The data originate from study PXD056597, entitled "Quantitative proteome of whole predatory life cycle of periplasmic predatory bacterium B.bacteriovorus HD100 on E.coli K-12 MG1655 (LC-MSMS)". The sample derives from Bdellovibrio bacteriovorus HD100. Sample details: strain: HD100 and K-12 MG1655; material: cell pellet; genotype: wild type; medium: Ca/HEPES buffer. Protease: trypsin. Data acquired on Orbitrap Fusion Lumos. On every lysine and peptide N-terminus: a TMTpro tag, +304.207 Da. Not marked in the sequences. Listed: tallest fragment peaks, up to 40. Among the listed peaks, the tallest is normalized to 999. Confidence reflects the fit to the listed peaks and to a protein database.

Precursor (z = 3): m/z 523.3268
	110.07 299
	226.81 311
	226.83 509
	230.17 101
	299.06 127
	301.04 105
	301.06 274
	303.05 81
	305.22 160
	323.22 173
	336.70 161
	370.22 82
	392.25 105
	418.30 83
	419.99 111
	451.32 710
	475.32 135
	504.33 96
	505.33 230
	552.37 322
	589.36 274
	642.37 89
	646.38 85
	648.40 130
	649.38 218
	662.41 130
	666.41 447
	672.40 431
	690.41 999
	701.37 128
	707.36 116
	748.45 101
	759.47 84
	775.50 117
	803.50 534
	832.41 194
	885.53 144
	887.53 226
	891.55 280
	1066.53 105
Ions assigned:
y1	451.32
y2	552.37
y3	666.41
b2	475.32
b4	589.36
b5	690.41
b6	803.50
y3-H2O	648.40
y3-NH3	649.38
y4-NH3	748.45
b5-H2O	672.40
a5	662.41
a6	775.50
intact tag	305.22
Interpretation: GLGGTLVNTK
Probability: 0.99
Chemical formula: C57[13C]14H124N14[15N]4O20
Precursor error: -0.3 ppm
Explained intensity: 52%
Bonds covered: 7 of 9
Source protein: Uncharacterized protein (Bd1249, Q6MNK2)
Position in protein: 101-110
Measured neutral mass: 1566.959 Da
Order taken from the database: G1-L2